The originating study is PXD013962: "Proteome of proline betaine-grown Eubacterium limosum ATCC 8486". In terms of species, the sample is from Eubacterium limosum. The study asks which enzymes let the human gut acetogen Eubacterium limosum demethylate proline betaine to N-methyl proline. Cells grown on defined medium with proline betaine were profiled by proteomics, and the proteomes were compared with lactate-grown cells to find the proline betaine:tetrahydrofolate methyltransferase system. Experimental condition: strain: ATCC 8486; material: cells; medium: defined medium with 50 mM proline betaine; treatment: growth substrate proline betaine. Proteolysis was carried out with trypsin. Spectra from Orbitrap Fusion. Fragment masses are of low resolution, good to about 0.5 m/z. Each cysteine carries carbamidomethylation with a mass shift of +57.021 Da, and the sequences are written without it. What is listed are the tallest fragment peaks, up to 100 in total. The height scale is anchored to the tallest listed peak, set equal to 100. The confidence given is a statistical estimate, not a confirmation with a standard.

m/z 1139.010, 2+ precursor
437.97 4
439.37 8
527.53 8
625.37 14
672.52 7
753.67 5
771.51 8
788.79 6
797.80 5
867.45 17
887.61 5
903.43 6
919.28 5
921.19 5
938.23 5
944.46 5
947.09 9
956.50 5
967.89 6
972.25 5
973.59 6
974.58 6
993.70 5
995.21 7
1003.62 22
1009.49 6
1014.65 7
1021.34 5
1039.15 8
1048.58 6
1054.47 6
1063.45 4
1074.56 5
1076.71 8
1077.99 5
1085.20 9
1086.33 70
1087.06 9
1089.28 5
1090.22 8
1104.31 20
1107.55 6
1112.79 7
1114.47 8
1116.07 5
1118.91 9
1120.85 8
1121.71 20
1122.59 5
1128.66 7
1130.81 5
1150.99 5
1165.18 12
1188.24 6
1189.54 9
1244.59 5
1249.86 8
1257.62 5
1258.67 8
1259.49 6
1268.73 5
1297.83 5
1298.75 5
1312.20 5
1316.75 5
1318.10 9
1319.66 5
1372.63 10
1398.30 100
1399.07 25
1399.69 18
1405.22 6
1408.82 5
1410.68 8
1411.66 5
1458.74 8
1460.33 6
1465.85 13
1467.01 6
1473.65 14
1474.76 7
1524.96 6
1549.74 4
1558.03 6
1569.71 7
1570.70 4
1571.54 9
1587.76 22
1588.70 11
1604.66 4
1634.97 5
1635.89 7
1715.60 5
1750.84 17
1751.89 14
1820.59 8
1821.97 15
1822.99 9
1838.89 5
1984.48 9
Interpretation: EAAIAAYNTDENFNQWYEK
Est. probability: 99%
Chemical formula: C102H141N25O35
Calculated monoisotopic mass: 2276.0022 Da
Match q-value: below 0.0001
Order not fixed by the main ion series: N14-Q15, Y17-K19
Peak labels: 439.37 -> y3; 527.53 -> b6; 625.37 -> y4; 672.52 -> b7-H2O; 867.45 -> y6; 887.61 -> b9-H2O; 947.09 -> y15^2; 1003.62 -> y16^2; 1014.65 -> y7; 1039.15 -> y17^2; 1074.56 -> y18^2; 1128.66 -> y8; 1257.62 -> y9; 1372.63 -> y10; 1410.68 -> b13; 1411.66 -> b13 M+1; 1473.65 -> y11; 1474.76 -> y11 M+1; 1569.71 -> y12-H2O; 1587.76 -> y12; 1588.70 -> y12 M+1; 1750.84 -> y13; 1751.89 -> y13 M+1; 1821.97 -> y14; 1822.99 -> y14 M+1; 1838.89 -> b16